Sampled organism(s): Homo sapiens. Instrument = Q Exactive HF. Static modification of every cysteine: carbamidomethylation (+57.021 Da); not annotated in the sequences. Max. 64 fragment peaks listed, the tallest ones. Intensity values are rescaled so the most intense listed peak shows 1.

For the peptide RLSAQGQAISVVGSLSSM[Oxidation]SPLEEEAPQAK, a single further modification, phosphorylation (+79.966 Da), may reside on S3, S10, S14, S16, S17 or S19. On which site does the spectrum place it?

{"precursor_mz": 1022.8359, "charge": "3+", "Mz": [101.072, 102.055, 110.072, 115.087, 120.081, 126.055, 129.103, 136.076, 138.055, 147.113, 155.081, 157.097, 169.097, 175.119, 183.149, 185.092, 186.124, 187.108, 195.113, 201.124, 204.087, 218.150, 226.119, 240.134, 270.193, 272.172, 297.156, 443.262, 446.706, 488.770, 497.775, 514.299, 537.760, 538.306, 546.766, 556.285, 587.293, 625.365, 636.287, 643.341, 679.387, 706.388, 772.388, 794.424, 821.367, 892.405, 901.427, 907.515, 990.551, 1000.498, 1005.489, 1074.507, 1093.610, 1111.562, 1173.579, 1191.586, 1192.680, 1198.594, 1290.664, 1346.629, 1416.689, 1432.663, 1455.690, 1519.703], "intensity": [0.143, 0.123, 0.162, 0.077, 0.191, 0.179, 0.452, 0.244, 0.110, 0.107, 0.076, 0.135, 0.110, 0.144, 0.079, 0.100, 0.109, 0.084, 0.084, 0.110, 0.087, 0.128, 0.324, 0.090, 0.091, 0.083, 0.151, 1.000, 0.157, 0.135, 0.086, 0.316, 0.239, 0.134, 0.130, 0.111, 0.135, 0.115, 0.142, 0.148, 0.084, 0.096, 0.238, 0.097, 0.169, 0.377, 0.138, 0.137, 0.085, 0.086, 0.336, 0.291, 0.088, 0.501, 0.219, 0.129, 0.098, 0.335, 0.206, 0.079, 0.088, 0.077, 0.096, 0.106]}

Site: S3. Peptide: RLS[Phospho]AQGQAISVVGSLSSM[Oxidation]SPLEEEAPQAK. The fragment evidence, b7 at 821.367, b8 at 892.405 and b9 at 1005.489, agrees with S3 but not with S10. Evidence: b8 at 892.405, b9 at 1005.489 and b12 at 1290.664. Fits S3. Does not fit S14. With the modification on S3 there is a fit to b8 at 892.405, b9 at 1005.489 and b12 at 1290.664; with it on S16 there is not.

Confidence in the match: near certain
Peak labels:
ion	m/z
Imm-Q	101.072
Imm-E	102.055
y1-H2O	129.103
y1	147.113
int VG	157.097
int AP	169.097
int SP	185.092
int SV	187.108
y2-NH3	201.124
y2	218.150
int PQ	226.119
b2	270.193
int APQ	297.156
y4	443.262
b8²⁺	446.706
b10-H3PO4²⁺	497.775
y5	514.299
b10-H2O²⁺	537.760
b5-H3PO4	538.306
b10²⁺	546.766
y10²⁺	556.285
b11-H2O²⁺	587.293
b5	636.287
y6	643.341
y7	772.388
b8-H3PO4	794.424
b7	821.367
b8	892.405
y8	901.427
b9-H3PO4	907.515
b9	1005.489
b10-H2O	1074.507
b11-H3PO4	1093.610
y10	1111.562
b11-H2O	1173.579
b11	1191.586
b12-H3PO4	1192.680
y11	1198.594
b12	1290.664
b14-H2O	1416.689
y13	1432.663
y28²⁺	1455.690
y14	1519.703